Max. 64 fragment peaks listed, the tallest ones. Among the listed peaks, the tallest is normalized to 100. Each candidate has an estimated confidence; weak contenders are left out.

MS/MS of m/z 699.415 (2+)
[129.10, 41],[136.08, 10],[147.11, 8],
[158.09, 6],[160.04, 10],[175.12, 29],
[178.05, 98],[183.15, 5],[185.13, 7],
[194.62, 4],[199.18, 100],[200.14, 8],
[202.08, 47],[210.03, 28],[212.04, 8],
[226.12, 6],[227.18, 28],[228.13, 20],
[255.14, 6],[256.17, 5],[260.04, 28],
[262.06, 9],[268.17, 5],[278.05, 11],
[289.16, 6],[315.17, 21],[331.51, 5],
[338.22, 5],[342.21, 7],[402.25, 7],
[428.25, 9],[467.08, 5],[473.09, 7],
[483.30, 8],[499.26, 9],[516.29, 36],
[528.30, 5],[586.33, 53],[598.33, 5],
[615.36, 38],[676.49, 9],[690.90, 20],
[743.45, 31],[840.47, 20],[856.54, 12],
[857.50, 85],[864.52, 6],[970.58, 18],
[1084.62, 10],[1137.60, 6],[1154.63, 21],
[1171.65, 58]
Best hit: LISNINKVNLNR
Posterior probability: 99%
Runners-up: none in contention
Mods: none
Chemical formula: C60H108N20O18
Theoretical neutral mass: 1396.8150 Da
Intensity explained: 66%
From protein: Transportin (tnpo, Q55CQ7)
Position in protein: 790-801
Observed mass: 1396.815 Da
Residues the ladder does not order: none
Fragment annotation: y1-NH3 at 158.09; y1 at 175.12; a2 at 199.18; internal NI-CO at 200.14; internal SN at 202.08; b2 at 227.18; internal NI at 228.13; y2 at 289.16; internal ISN at 315.17; internal NKV at 342.21; y3 at 402.25; b4 at 428.25; y4-NH3 at 499.26; y4 at 516.29; y10^2+ at 586.33; y5-NH3 at 598.33; y5 at 615.36; p-NH3^2+ at 690.90; y6 at 743.45; y7-NH3 at 840.47; y7 at 857.50; b8-H2O at 864.52; y8 at 970.58; y9 at 1084.62; y10-NH3 at 1154.63; y10 at 1171.65

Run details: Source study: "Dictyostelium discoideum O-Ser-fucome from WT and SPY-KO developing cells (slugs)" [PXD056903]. The sample was sourced from Dictyostelium discoideum. Digest: trypsin. Precursors were fragmented using HCD; instrument: Q Exactive Plus.